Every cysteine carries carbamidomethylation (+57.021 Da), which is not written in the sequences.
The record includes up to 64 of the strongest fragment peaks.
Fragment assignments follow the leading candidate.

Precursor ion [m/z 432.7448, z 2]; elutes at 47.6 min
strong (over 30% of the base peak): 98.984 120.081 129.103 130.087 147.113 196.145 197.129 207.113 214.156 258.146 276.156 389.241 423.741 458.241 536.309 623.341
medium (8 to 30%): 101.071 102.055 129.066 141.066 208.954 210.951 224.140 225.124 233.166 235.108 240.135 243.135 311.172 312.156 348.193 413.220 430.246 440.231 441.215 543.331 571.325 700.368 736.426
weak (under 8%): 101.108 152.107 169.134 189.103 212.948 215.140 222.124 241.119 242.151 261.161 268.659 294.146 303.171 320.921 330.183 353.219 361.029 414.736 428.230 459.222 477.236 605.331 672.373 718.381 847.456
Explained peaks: y1 147.113, y2 276.156, y3 389.241, y4 536.309, y4++ 268.659, y5 623.341, y6 736.426, b2 242.151, b6 718.381, y1-H2O 129.103, y1-NH3 130.087, y2-H2O 258.146, y5-H2O 605.331, y5-H2O++ 303.171, b2-H2O 224.140, b2-NH3 225.124, b3-H2O 311.172, b3-NH3 312.156, b4-H2O 458.241, b4-NH3 459.222, b5-H2O 571.325, b6-H2O 700.368, a1 101.071, a2 214.156, precursor-H2O++ 423.741, internal SF-CO 207.113, internal IE-CO 215.140, internal FI-CO 233.166, internal SF 235.108, internal IE 243.135, internal FI 261.161, internal LSF-H2O 330.183, internal LSF 348.193, internal SFIE 477.236, imm(K) 101.108, imm(E) 102.055, imm(F) 120.081
Top candidate: QLSFIEK
Probability correct: 0.99
PTMs: none; Theoretical neutral mass: 863.4753 Da; Precursor error: -0.3 ppm; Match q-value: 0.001; Species: Plasmodium berghei; Neutral mass: 863.475 Da

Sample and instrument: The sample comes from Plasmodium berghei ANKA. Sample conditions: strain: ANKA. enzyme=trypsin. Mass spectrometer used: Orbitrap Fusion Lumos.